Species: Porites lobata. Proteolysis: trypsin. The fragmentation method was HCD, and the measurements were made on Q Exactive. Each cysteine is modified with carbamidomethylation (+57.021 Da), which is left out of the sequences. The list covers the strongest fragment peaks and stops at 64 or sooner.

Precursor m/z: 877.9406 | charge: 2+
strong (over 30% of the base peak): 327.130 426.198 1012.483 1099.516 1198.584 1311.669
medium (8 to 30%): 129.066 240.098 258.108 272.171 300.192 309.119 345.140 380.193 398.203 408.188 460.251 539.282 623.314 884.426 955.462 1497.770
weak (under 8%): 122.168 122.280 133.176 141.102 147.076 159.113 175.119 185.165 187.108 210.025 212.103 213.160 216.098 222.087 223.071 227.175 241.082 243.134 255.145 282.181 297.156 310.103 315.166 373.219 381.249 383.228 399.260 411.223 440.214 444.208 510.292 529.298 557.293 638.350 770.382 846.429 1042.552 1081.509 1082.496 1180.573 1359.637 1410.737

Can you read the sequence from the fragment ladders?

Given a precursor m/z of 877.9406 and a charge of 2+, the neutral mass equals 1753.867 Da.

The y ladder begins at 19.018 (water plus a proton) and is read from the C-terminus:
y1 175.119: +156.101 = R
y2 272.171: +97.052 = P
y3 373.219: +101.048 = T
y4 460.251: +87.032 = S
y5 623.314: +163.063 = Y
y6 770.382: +147.068 = F
y7 884.426: +114.044 = N
y8 955.462: +71.036 = A
y9 1012.483: +57.021 = G
y10 1099.516: +87.033 = S
y11 1198.584: +99.068 = V
y12 1311.669: +113.085 = L/I
y13 1410.737: +99.068 = V
y14 1497.770: +87.033 = S
Step from the last y ion to MH+: 257.10 = a gap that fits A + W, or E + Q (order open)

b ions in order from the N-terminus, measured from a proton (1.007):
b2 258.108: +257.101 = a gap that fits A + W, or C(+57.02) + P, or E + Q (order open)
b3 345.140: +87.032 = S
b4 444.208: +99.068 = V
b5 557.293: +113.085 = L/I

Reading, N- to C-terminus: <gap 257.101>SVLVSGANFYSTPR (unresolved stretches are given as masses). L is written for L/I.

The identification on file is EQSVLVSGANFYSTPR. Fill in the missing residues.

257.101 = EQ (calculated 257.101)
Whole peptide: calculated 1753.864 Da, measured 1753.867.

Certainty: 99%
Fragment ions: y(10) at 1099.52 | y(11) at 1198.58 | b(4)-H2O at 426.20 | y(12) at 1311.67 | y(9) at 1012.48 | b(3)-H2O at 327.13 | b(2)-H2O at 240.10 | b(2) at 258.11 | b(5)-H2O at 539.28 | y(2) at 272.17 | b(3) at 345.14 | internal-SVL at 300.19 | y(14) at 1497.77 | y(4) at 460.25 | y(7) at 884.43 | internal-GA at 129.07 | y(5) at 623.31 | y(8) at 955.46 | b(4) at 444.21 | internal-VL at 213.16 | b(5) at 557.29 | internal-SVL-H2O at 282.18 | y(3) at 373.22 | y(13) at 1410.74 | internal-SV at 187.11 | internal-SV-CO at 159.11 | internal-VL-CO at 185.17 | b(2)-NH3 at 241.08 | b(6)-H2O at 638.35 | internal-SVLV at 399.26 | internal-QSV-H2O at 297.16 | internal-QSV at 315.17 | y(6) at 770.38 | a(5) at 529.30 | y(10)-NH3 at 1082.50 | y(1) at 175.12 | internal-QS at 216.10 | y(10)-H2O at 1081.51 | y(11)-H2O at 1180.57 | y(2)-NH3 at 255.15